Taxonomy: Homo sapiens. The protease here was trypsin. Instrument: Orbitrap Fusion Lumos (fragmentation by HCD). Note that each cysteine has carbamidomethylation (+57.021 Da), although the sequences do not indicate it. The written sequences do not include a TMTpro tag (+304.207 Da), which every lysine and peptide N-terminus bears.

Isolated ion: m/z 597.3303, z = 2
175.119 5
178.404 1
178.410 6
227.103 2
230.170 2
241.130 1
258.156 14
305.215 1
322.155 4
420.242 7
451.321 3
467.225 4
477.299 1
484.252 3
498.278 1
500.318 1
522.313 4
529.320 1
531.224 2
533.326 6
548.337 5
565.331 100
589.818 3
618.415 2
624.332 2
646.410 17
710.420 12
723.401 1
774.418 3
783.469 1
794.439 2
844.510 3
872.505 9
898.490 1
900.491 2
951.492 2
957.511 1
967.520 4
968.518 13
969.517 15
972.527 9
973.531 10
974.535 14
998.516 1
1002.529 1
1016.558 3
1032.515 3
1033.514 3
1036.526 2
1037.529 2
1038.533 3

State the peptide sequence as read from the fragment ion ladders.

The 2+ precursor ion, m/z 597.3303, has neutral mass 1192.646 Da.

y ladder (C-terminus first), start = water + proton (19.018):
y1 175.119: +156.101 = R
y2 322.155: +147.036 = M(+15.99)
y 774.418: +452.263 = a gap of unknown composition
From the last y ion to the whole peptide (MH+): 419.24 = D with the terminal +304.21

b series | from N-terminus | start H+ (1.007):
b1 420.242: +419.235 = D with the terminal +304.21
b2 533.326: +113.084 = L/I
b3 646.410: +113.084 = L/I
b5 872.505: +226.095 = perhaps E + P (order unknown)
Taking water and the last b ion from MH+ leaves 303.14 = perhaps M(+15.99) + R (order unknown)

So far the sequence reads DLL{226.095}M(ox)R, with masses in place of the unread parts. L stands for leucine or isoleucine, which have the same mass.

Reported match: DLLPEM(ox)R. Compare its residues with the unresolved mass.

226.095 = PE (calculated 226.095)
Whole peptide: calculated 1192.645 Da, measured 1192.646.

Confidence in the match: firm
Peaks accounted for: 175.119 y1, 322.155 y2, 774.418 y6, 420.242 b1, 533.326 b2, 646.410 b3, 872.505 b5, 258.156 y2-CH4SO, 484.252 y4-CH4SO, 531.224 y4-NH3, 710.420 y6-CH4SO, 618.415 a3, 844.510 a5, 565.331 prec-CH4SO++, 305.215 cleaved tag